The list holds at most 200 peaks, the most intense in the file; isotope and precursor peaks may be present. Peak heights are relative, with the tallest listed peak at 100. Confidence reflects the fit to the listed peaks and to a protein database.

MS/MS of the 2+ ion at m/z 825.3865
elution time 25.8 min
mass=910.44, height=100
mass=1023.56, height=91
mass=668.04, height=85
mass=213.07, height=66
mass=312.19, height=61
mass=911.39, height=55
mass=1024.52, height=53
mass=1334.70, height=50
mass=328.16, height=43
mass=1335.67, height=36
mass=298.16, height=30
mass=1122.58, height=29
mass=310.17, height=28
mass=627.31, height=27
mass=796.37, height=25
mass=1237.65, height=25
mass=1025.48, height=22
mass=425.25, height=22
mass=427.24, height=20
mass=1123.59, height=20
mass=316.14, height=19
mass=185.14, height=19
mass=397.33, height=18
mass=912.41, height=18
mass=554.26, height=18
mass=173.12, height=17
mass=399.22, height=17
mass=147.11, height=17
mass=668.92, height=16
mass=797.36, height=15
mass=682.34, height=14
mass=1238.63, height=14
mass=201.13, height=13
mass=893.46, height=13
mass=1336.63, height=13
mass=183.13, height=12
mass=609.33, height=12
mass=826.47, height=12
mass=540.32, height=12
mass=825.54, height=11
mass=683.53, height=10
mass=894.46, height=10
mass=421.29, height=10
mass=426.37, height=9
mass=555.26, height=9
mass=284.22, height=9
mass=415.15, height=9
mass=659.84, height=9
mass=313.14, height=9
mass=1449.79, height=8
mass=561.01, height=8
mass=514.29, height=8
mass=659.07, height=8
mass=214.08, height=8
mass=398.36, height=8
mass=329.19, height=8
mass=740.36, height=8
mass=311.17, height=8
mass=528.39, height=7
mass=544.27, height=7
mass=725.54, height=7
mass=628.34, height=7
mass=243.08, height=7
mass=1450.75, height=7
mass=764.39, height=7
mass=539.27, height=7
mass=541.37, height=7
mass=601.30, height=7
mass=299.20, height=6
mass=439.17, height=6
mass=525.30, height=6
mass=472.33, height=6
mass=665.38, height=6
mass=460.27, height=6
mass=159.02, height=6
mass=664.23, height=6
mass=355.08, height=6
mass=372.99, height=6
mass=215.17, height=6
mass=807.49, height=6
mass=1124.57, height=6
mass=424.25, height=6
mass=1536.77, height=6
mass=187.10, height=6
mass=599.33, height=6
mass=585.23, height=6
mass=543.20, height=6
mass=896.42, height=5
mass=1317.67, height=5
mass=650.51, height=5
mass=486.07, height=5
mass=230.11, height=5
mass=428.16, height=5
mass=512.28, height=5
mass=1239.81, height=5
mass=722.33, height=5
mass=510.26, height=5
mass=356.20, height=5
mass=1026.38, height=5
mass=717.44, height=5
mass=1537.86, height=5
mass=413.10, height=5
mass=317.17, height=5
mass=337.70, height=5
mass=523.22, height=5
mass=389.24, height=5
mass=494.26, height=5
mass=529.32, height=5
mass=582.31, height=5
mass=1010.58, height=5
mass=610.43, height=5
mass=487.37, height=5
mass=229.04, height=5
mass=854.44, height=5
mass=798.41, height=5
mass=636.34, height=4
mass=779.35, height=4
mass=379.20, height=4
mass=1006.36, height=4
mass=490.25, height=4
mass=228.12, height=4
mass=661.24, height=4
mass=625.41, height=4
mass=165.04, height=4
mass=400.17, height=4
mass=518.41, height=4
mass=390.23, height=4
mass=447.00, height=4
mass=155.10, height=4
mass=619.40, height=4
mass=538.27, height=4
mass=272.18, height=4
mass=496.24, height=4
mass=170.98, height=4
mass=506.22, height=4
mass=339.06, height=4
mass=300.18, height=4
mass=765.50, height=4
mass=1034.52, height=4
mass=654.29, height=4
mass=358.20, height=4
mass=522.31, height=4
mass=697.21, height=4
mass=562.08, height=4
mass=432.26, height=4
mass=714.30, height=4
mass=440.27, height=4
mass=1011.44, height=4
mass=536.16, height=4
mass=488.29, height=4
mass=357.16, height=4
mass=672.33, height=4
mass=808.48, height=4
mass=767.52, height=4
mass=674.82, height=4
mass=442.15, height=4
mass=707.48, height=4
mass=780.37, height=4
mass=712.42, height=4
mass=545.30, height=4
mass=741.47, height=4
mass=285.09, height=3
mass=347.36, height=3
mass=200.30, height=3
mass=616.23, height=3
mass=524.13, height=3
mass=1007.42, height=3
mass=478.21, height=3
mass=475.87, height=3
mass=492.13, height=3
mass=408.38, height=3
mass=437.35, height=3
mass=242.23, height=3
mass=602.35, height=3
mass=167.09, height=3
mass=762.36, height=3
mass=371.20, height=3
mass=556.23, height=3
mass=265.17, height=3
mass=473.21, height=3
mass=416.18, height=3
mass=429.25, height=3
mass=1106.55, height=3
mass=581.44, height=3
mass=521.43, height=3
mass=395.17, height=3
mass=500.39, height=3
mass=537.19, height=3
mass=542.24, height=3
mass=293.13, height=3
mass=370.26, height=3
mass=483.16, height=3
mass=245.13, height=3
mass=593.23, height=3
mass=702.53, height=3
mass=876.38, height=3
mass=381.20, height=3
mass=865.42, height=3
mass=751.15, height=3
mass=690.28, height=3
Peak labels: y1 (147.11) | y2 (310.17) | y3 (439.17) | y4 (554.26) | y5 (682.34) | y6 (796.37) | y7 (910.44) | y8 (1023.56) | y9 (1122.58) | y10 (1237.65) | y11 (1334.70) | y11^2+ (668.04) | y12 (1449.79) | y13 (1536.77) | b2 (201.13) | b3 (316.14) | b6 (627.31) | b7 (740.36) | b8 (854.44) | y2-NH3 (293.13) | y3-H2O (421.29) | y6-NH3 (779.35) | y7-NH3 (893.46) | y11-NH3 (1317.67) | b2-H2O (183.13) | b3-H2O (298.16) | b4-H2O (395.17) | b5-H2O (510.26) | b6-H2O (609.33) | a2 (173.12) | a6 (599.33) | b6-H2O isotope (610.43) | b6 isotope (628.34) | b7 isotope (741.47) | y6 isotope (797.36) | y7 isotope (911.39) | y8 isotope (1024.52) | y9 isotope (1123.59) | y10 isotope (1238.63) | y11 isotope (1335.67) | y12 isotope (1450.75) | y13 isotope (1537.86)
Top hit: LSDPDVINNQDEYK
Confidence: 0.99
Elemental formula: C70H108N18O28
Share of listed intensity explained: 46%
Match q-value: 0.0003
Source protein: Peptide chain release factor 1 (prfA, B8I562)
Observed mass: 1648.758 Da

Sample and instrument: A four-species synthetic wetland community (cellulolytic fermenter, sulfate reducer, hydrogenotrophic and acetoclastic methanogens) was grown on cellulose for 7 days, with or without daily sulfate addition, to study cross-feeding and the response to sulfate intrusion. Sample conditions: organism: Ruminiclostridium cellulolyticum + Desulfovibrio vulgaris + Methanospirillum hungatei + Methanosaeta concilii; strain: H10 + Hildenborough + JF-1 + GP6; material: cells (quad-culture cell pellet); medium: modified VM medium with 10 g/L cellulose. The proteins had been digested by trypsin. Precursors were fragmented using HCD; instrument: LTQ Orbitrap Elite. Low-resolution MS/MS; allow 0.5 m/z on fragment masses.